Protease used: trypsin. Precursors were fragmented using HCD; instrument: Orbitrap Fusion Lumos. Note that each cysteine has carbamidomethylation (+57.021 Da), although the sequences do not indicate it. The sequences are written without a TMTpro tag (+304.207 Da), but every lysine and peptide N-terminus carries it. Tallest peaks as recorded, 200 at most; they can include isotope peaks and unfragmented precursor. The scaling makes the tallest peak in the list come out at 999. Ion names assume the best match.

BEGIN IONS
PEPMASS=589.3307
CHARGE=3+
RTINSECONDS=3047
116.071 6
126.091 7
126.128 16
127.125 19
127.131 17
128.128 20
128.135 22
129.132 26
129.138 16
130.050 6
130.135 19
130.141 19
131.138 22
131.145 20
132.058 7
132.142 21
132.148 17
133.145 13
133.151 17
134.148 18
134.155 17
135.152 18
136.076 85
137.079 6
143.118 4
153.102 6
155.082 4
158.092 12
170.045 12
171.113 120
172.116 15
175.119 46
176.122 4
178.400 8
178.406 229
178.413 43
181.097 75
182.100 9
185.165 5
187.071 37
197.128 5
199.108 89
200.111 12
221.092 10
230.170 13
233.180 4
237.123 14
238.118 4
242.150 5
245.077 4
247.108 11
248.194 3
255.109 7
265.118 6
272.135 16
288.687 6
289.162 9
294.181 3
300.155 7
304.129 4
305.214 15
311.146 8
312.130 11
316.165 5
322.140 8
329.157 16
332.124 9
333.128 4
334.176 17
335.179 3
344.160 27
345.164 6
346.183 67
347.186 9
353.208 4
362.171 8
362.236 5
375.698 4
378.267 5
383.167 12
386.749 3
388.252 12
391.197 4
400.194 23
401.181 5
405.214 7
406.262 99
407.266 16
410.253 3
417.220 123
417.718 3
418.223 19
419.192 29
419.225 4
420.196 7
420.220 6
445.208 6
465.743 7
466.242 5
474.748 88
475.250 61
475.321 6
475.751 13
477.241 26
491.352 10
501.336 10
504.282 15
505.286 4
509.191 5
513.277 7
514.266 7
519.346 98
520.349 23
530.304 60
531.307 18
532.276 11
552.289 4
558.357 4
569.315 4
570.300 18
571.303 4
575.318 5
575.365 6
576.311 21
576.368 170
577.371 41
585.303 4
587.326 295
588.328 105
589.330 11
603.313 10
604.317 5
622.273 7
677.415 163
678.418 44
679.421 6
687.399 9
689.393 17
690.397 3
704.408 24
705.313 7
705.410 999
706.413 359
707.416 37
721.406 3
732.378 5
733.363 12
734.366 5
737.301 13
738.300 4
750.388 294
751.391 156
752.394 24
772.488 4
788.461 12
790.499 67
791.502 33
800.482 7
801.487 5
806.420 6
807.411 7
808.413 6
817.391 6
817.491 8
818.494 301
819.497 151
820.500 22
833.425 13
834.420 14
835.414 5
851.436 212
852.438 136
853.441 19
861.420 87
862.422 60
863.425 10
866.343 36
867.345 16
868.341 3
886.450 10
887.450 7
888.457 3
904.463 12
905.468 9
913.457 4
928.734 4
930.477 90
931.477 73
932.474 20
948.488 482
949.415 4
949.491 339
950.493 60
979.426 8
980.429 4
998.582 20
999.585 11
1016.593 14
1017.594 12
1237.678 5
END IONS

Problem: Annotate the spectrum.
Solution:
y1 +R: 175.119
y2 +N: 289.162
y3 +G: 346.183
y4 +A: 417.220
y5 +L: 530.304
y6 +G: 587.326
y7 +Y: 750.388
y7²⁺: 375.698
y8 +T: 851.436
y9 +P: 948.488
y9²⁺: 474.748
b1 +T: 406.262
b2 +L: 519.346
b3 +G: 576.368
b4 +E: 705.410
b5 +I: 818.494
b7 +PT: 1016.593
y1-NH3: 158.092
y2-NH3: 272.135
y3-NH3: 329.157
y4-NH3: 400.194
y5-NH3: 513.277
y6-NH3: 570.300
y7-NH3: 733.363
y8-H2O: 833.425
y9-H2O: 930.477
y9-H2O²⁺: 465.743
b2-H2O: 501.336
b3-H2O: 558.357
b4-H2O: 687.399
b5-H2O: 800.482
b7-H2O: 998.582
a1: 378.267
a2: 491.352
a4: 677.415
a5: 790.499
parent³⁺: 589.330
int LG-CO: 143.118
int LG: 171.113
int PT-H2O: 181.097
int GE: 187.071
int PT: 199.108
int YG: 221.092
int TY-CO: 237.123
int GLA: 242.150
int TY-H2O: 247.108
int TY: 265.118
int LGE: 300.155
int TYG-H2O: 304.129
int TYG: 322.140
int YGL: 334.176
int PTY-H2O: 344.160
int PTY: 362.171
int YGLA: 405.214
int PTYG: 419.192
int PTYGL: 532.276
int PTYGLA: 603.313
imm. Y: 136.076
whole tag: 305.214
reporter: 126.128
reporter: 127.125
reporter: 127.131
reporter: 128.128
reporter: 128.135
reporter: 129.132
reporter: 129.138
reporter: 130.135
reporter: 130.141
reporter: 131.138
reporter: 131.145
reporter: 132.142
reporter: 132.148
reporter: 133.145
reporter: 133.151
reporter: 134.148
reporter: 134.155
reporter: 135.152
imm. Y M+1: 137.079
int LG M+1: 172.116
y1 M+1: 176.122
int PT-H2O M+1: 182.100
int PT M+1: 200.111
int YGL M+1: 335.179
int PTY-H2O M+1: 345.164
y3 M+1: 347.186
b1 M+1: 407.266
y4 M+1: 418.223
y4 M+2: 419.225
int PTYG M+1: 420.196
y9-H2O²⁺ M+1: 466.242
y9²⁺ M+1: 475.250
y9²⁺ M+2: 475.751
b2 M+1: 520.349
y5 M+1: 531.307
y6-NH3 M+1: 571.303
b3 M+1: 577.371
y6 M+1: 588.328
int PTYGLA M+1: 604.317
a4 M+1: 678.418
a4 M+2: 679.421
b4 M+1: 706.413
b4 M+2: 707.416
y7-NH3 M+1: 734.366
y7 M+1: 751.391
y7 M+2: 752.394
a5 M+1: 791.502
b5-H2O M+1: 801.487
b5 M+1: 819.497
b5 M+2: 820.500
y8 M+1: 852.438
y8 M+2: 853.441
y9-H2O M+1: 931.477
y9-H2O M+2: 932.474
y9 M+1: 949.491
y9 M+2: 950.493
b7-H2O M+1: 999.585
b7 M+1: 1017.594

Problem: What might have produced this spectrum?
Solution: TLGEIPTYGLAGNR
Confidence: high, 99%

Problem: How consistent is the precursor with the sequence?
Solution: The error is +0.4 ppm relative to the theoretical m/z of 589.3304.